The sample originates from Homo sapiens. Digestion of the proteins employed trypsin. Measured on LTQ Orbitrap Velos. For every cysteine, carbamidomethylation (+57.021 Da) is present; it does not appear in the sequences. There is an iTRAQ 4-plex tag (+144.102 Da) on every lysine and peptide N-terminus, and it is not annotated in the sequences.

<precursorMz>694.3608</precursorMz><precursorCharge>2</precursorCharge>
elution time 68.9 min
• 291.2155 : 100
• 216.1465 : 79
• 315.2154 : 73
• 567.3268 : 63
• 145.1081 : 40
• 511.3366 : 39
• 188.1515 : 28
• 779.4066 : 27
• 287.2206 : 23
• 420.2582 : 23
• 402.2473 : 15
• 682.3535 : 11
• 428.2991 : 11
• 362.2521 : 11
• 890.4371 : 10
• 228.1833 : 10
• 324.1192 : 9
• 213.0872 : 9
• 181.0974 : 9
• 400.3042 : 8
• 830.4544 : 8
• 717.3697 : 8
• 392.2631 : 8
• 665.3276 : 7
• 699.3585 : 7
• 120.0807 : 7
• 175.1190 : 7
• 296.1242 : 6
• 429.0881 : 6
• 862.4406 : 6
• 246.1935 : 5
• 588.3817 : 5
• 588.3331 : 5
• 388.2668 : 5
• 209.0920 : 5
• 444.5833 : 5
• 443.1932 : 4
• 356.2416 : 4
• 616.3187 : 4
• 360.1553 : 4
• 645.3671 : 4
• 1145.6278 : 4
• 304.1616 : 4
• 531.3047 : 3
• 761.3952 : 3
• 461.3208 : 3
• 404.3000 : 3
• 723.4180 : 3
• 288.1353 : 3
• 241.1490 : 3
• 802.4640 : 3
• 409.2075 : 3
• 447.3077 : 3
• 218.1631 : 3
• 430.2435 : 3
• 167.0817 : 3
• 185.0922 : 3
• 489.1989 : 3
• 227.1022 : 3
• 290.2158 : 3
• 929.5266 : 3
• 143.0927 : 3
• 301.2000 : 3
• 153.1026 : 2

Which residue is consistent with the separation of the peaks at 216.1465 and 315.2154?
Subtraction gives 99.0689, which matches the residue mass of valine (V) (99.0684).

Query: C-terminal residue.
Lysine (K)

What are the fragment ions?
291.2155 y1; 420.2582 y2; 567.3268 y3; 682.3535 y4; 779.4066 y5; 216.1465 b1; 315.2154 b2; 428.2991 b3; 402.2473 y2-H2O; 665.3276 y4-NH3; 761.3952 y5-H2O; 862.4406 y6-H3PO4; 511.3366 b4-H3PO4; 723.4180 b6-H3PO4; 188.1515 a1; 287.2206 a2; 400.3042 a3; 645.3671 precursor-H3PO4++; 185.0922 int. PD-CO; 213.0872 int. PD; 360.1553 int. PDF; 489.1989 int. PDFE; 120.0807 immonium F; 145.1081 cleaved tag

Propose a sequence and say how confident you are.
AVIT[Phospho]PDFEK
Probability correct: 99%